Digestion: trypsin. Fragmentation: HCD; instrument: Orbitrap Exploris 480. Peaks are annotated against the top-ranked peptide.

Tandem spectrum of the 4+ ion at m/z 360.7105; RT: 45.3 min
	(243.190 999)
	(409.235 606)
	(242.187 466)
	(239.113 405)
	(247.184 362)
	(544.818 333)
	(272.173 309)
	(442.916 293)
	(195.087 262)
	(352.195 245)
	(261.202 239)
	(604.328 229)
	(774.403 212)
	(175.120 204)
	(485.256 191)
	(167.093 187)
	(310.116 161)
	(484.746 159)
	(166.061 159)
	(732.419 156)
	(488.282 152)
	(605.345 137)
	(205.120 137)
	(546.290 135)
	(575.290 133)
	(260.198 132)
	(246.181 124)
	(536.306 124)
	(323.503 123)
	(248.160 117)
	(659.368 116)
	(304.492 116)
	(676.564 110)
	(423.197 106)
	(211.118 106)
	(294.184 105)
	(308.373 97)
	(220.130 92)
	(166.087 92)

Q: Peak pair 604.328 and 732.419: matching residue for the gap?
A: Gap 128.091: lysine (K), residue mass 128.095.

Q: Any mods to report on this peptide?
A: Modifications to report: none.

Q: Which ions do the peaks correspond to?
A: 248.160 is y2 +TK, 604.328 is y5 +DQL, 732.419 is y6 +K, 488.282 is y9^2+ +SGV, 544.818 is y10^2+ +L, 409.235 is y11^3+ +H, 442.916 is y12^3+ +T, 352.195 is b3 +ITH, 536.306 is y10-NH3^2+

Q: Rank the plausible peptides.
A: ITHLSGVKDQLTK (0.99)

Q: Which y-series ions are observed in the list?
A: y2, y5, y6, y9, y10, y11 and y12.

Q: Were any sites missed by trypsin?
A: 1: after K8.

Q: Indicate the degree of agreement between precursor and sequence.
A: Error -1.0 ppm vs. calculated m/z 360.7109.